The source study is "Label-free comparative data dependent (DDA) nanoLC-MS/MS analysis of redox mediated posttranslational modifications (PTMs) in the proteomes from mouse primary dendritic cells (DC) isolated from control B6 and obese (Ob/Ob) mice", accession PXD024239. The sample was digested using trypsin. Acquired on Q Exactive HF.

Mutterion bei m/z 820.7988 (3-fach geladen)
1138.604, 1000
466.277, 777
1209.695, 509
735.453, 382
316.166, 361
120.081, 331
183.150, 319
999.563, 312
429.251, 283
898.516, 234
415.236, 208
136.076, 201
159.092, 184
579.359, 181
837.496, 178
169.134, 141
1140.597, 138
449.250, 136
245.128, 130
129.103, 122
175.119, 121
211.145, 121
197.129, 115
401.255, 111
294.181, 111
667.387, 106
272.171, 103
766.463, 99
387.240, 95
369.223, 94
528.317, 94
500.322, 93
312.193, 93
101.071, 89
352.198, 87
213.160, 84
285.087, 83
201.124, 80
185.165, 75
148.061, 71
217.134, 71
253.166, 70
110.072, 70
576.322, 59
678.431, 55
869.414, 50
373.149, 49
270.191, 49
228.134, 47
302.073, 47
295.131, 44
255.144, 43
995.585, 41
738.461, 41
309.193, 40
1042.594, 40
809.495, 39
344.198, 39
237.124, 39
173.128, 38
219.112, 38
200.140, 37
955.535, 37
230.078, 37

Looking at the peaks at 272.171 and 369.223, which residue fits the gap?
With a residue mass of 97.053, proline (P) matches the gap of 97.052.

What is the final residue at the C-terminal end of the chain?
That is arginine (R).

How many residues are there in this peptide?
It contains 23 residues.

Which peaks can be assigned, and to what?
175.119: y1; 272.171: y2; 369.223: y3; 466.277: y4; 579.359: y5; 678.431: y6; 735.453: y7; 898.516: y8; 999.563: y9; 1209.695: y11; 270.191: b2; 667.387: b7; 766.463: b8; 837.496: b9; 1138.604: b11; 255.144: y2-NH3; 352.198: y3-NH3; 449.250: y4-NH3; 253.166: b2-NH3; 738.461: a8; 809.495: a9; 183.150: internal IP-CO; 185.165: internal VL-CO; 211.145: internal IP; 213.160: internal VL; 294.181: internal PIT-H2O; 312.193: internal PIT; 373.149: internal AWD; 136.076: imm Y; 159.092: imm W

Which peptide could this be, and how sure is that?
LRPGSGVVAWDIPITYGVLPPPR
Confidence: 0.99
Could also be: none

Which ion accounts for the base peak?
What appears at m/z 1138.604 is b11, namely the first 11 residues (LRPGSGVVAWD), charge 1+.